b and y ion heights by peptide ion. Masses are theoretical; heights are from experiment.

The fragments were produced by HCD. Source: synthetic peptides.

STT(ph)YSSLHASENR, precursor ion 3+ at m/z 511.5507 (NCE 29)
175.1190=180 [y1] 189.0870=360 [b2]
289.1619=250 [y2] 357.1699=549 [y6^2]
370.1010=70 [b3] 413.7119=120 [y7^2]
418.2045=90 [y3] 457.2279=290 [y8^2]
500.7440=979 [y9^2] 505.2365=460 [y4]
576.2736=999 [y5] 582.2756=879 [y10^2]
713.3325=420 [y6] 826.4166=90 [y7]
913.4486=130 [y8] 1000.4807=120 [y9]
1163.5439=40 [y10]

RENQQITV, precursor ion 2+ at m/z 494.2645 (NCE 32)
118.0863=120 [y1] 219.1339=549 [y2]
264.6299=260 [b4^2] 286.1510=50 [b2]
328.6592=130 [b5^2] 385.2012=20 [b6^2]
400.1939=140 [b3] 435.7250=190 [b7^2]
528.2525=330 [b4] 656.3110=999 [b5]
769.3951=460 [b6] 870.4428=100 [b7]

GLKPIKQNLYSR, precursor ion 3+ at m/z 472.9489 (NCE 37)
171.1128=70 [b2] 175.1190=290 [y1]
262.1510=260 [y2] 299.2078=30 [b3]
383.2527=10 [b7^2] 396.2605=50 [b4]
425.2143=729 [y3] 454.7511=519 [y7^2]
509.3446=60 [b5] 511.2931=110 [y8^2]
538.2984=400 [y4] 559.8195=440 [y9^2]
623.8669=80 [y10^2] 637.4396=20 [b6]
652.3413=769 [y5] 780.3999=959 [y6]
908.4948=999 [y7] 1021.5789=280 [y8]
1118.6317=100 [y9]

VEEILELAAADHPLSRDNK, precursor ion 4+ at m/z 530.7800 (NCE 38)
147.1128=160 [y1] 207.1101=30 [y5^3]
229.1183=400 [b2] 261.1557=120 [y2]
358.1609=310 [b3] 415.2299=100 [y7^2]
471.2449=170 [b4] 483.7594=240 [y8^2]
532.2838=50 [y4] 541.2729=60 [y9^2]
576.7914=160 [y10^2] 584.3290=80 [b5]
612.3100=300 [y11^2] 619.3158=90 [y5]
647.8286=320 [y12^2] 704.3706=190 [y13^2]
713.3716=70 [b6] 732.3999=90 [y6]
768.8919=90 [y14^2] 825.4339=80 [y15^2]
829.4526=999 [y7] 966.5115=200 [y8]
1081.5385=70 [y9] 1152.5756=30 [y10]
1294.6498=20 [y12]

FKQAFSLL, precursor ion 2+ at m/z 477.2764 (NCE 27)
132.1019=999 [y1] 245.1860=400 [y2]
276.1707=140 [b2] 332.2180=50 [y3]
355.1870=90 [b6^2] 404.2292=90 [b3]
411.7291=30 [b7^2] 475.2664=140 [b4]
479.2864=30 [y4] 622.3348=200 [b5]
678.3821=30 [y6] 709.3668=649 [b6]
806.4771=110 [y7] 822.4509=430 [b7]

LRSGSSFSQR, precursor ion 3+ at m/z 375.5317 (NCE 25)
175.1190=100 [y1] 195.6084=50 [y3^2]
251.1426=10 [b5^2] 269.1426=70 [y4^2]
270.1924=20 [b2] 303.1775=140 [y2]
390.2096=999 [y3] 414.2459=90 [b4]
501.2780=130 [b5] 537.2780=250 [y4]
588.3100=370 [b6] 624.3100=40 [y5]
735.3784=60 [b7]

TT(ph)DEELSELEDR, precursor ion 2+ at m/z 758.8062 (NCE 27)
175.1190=90 [y1] 283.0690=80 [b2]
290.1459=150 [y2] 398.0959=30 [b3]
419.1885=170 [y3] 527.1385=80 [b4]
532.2725=220 [y4] 656.1811=50 [b5]
661.3151=270 [y5] 748.3472=999 [y6]
861.4312=569 [y7] 990.4738=390 [y8]
1119.5165=220 [y9] 1234.5433=160 [y10]

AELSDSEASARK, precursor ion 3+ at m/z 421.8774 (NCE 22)
201.0870=230 [b2] 314.1711=10 [b3]
374.7010=40 [y7^2] 432.2145=50 [y8^2]
461.2831=20 [y4] 475.7305=320 [y9^2]
532.2725=999 [y10^2] 596.7938=110 [y11^2]
748.3948=10 [y7] 863.4218=10 [y8]